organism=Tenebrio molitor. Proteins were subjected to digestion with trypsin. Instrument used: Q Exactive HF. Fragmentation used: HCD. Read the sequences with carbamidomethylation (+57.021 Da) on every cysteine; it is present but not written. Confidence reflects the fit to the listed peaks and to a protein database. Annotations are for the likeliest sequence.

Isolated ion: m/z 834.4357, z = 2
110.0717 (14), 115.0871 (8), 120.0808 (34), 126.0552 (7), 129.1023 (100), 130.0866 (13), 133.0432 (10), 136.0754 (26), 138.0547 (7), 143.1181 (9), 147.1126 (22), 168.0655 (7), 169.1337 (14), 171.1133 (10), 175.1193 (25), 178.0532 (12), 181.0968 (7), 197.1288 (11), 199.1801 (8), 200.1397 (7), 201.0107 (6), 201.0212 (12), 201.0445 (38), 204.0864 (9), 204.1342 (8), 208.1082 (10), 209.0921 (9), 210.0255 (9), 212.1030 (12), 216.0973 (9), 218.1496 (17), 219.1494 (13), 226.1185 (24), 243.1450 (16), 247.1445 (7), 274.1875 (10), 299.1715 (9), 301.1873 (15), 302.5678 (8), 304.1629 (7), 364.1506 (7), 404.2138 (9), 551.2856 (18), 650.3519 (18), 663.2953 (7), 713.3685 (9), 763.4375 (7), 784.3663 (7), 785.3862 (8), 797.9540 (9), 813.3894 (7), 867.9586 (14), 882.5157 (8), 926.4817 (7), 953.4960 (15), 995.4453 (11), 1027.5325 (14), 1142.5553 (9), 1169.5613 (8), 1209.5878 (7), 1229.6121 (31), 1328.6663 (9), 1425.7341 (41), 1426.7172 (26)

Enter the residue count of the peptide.
Residue count: 15.

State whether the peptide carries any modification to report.
No, none.

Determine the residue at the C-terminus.
The residue is lysine (K).

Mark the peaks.
129.1023 = y1-18, 1425.7341 = y13, 120.0808 = imm F, 1229.6121 = y11, 136.0754 = imm Y, 226.1185 = b2-17, 147.1126 = y1, 650.3519 = y6, 551.2856 = y5, 218.1496 = y2, 243.1450 = b2, 1027.5325 = y9, 130.0866 = y1-17, 1142.5553 = y10, 404.2138 = y4, 713.3685 = y13(2+), 1328.6663 = y12, 663.2953 = PVSDTY internal, 200.1397 = y2-18, 763.4375 = y7, 926.4817 = y8, 304.1629 = VFG internal

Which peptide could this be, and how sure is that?
KNPVSDTYIVFGEAK
Confidence: firm, 99%

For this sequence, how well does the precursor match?
Using the theoretical m/z of 834.4356, one obtains an error of +0.1 ppm.

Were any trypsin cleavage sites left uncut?
1, namely after K1.

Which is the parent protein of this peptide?
NAC-A/B domain-containing protein (GEV33_013183, A0A8J6H7E5), residues 110 to 124.

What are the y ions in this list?
y1, y2, y4, y5, y6, y7, y8, y9, y10, y11, y12 and y13.